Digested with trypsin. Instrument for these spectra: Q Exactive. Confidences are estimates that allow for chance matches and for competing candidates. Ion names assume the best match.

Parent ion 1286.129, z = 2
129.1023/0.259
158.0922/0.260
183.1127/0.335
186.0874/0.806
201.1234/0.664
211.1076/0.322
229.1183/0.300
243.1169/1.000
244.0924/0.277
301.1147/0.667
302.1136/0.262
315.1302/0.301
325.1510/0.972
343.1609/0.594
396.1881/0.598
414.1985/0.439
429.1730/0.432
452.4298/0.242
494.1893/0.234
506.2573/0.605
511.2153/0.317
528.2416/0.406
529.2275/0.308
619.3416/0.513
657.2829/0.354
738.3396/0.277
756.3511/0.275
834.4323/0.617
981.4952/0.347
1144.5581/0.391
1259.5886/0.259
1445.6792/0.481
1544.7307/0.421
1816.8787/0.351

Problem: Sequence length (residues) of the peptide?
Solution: It contains 23 residues.

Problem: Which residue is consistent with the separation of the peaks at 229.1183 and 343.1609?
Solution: The two peaks differ by 114.0426; this matches asparagine (N), residue mass 114.0429.

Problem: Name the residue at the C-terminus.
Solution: Lysine, written K.

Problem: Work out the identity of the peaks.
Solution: {"506.2573": "y5", "619.3416": "y6", "834.4323": "y8", "981.4952": "y9", "1144.5581": "y10", "1259.5886": "y11", "1445.6792": "y12", "1544.7307": "y13", "229.1183": "b2", "343.1609": "b3", "414.1985": "b4", "529.2275": "b5", "657.2829": "b6", "756.3511": "b7", "129.1023": "y1-H2O", "211.1076": "b2-H2O", "325.1510": "b3-H2O", "396.1881": "b4-H2O", "511.2153": "b5-H2O", "738.3396": "b7-H2O", "201.1234": "a2", "158.0922": "int. NA-CO", "186.0874": "int. NA", "244.0924": "int. DQ", "301.1147": "int. NAD", "302.1136": "int. WD", "315.1302": "int. ADQ", "429.1730": "int. NADQ"}

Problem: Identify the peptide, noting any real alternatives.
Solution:
1) EVNADQVATVVWDYFSQLSNSAK: 0.99

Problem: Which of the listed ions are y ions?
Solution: y5, y6, y8, y9, y10, y11, y12 and y13.

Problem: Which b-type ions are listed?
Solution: b2, b3, b4, b5, b6 and b7.